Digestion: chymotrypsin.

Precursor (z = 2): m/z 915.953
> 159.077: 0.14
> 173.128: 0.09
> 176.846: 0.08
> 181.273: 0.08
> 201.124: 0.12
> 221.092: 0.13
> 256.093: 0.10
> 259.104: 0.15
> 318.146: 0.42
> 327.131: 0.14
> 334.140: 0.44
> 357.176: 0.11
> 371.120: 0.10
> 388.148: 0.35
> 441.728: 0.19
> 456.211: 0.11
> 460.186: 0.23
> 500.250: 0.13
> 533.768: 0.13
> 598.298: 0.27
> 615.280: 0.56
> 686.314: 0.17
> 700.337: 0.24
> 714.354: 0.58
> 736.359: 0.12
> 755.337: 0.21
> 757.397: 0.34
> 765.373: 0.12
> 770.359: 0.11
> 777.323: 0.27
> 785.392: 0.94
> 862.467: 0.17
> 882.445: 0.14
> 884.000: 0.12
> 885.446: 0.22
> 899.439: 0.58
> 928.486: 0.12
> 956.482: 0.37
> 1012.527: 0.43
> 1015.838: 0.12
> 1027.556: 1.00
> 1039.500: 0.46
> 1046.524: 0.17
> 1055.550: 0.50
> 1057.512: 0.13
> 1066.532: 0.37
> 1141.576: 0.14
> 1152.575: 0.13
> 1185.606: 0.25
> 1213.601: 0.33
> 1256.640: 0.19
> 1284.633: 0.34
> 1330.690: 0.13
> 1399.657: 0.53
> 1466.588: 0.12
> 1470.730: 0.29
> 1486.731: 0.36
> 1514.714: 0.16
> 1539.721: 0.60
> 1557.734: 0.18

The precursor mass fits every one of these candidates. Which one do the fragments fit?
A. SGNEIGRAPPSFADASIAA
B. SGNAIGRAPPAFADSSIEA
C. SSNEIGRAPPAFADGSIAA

The answer is SGNEIGRAPPSFADASIAA, option A. Matched ions (b and y): 16 for A, 2 for B and 1 for C.

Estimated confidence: 0.99
Peak labels:
y8	765.37
y11	1046.52
y14	1330.69
b3	259.10
b4	388.15
b7	714.35
b8	785.39
b9	882.45
b9++	441.73
b11	1066.53
b11++	533.77
b12	1213.60
b13	1284.63
b14	1399.66
b14++	700.34
b16	1557.73
y13-NH3	1256.64
b4-NH3	371.12
b12-H2O++	598.30
b16-H2O	1539.72
b16-H2O++	770.36
a8	757.40
a12	1185.61
internal-FAD	334.14
internal-NEI	357.18
internal-PPSFA	500.25
internal-PPSFAD	615.28